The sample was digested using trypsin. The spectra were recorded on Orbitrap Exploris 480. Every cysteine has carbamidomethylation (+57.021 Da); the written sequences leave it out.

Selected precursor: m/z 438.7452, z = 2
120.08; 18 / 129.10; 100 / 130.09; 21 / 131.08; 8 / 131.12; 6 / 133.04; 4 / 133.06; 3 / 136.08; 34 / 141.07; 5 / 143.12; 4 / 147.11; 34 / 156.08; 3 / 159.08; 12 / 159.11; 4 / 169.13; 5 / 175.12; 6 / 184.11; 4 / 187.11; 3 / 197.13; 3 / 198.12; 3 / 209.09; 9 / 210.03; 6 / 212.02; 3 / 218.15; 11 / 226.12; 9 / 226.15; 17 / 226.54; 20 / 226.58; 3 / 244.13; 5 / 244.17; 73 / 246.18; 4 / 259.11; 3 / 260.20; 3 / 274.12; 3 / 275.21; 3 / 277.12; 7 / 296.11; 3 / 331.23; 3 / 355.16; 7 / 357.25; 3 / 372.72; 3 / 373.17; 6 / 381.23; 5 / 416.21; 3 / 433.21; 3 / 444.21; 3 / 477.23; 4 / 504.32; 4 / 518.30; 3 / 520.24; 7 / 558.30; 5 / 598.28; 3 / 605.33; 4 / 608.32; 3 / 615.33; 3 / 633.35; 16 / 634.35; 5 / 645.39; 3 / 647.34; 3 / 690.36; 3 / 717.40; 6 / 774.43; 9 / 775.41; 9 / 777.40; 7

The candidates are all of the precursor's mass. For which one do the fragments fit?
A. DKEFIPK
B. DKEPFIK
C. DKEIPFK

A, which is DKEFIPK. Matches (b and y ions) = 9 for A, 7 for B and 6 for C.

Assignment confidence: very high
Annotated peaks:
147.11  y1+ +K
244.17  y2+ +P
357.25  y3+ +I
504.32  y4+ +F
633.35  y5+ +E
381.23  y6++ +K
244.13  b2+ +DK
373.17  b3+ +E
520.24  b4+ +F
129.10  y1-H2O+
130.09  y1-NH3+
226.15  y2-H2O+
372.72  y6-NH3++
226.12  b2-H2O+
355.16  b3-H2O+
518.30  int(KEFI)
120.08  immonium F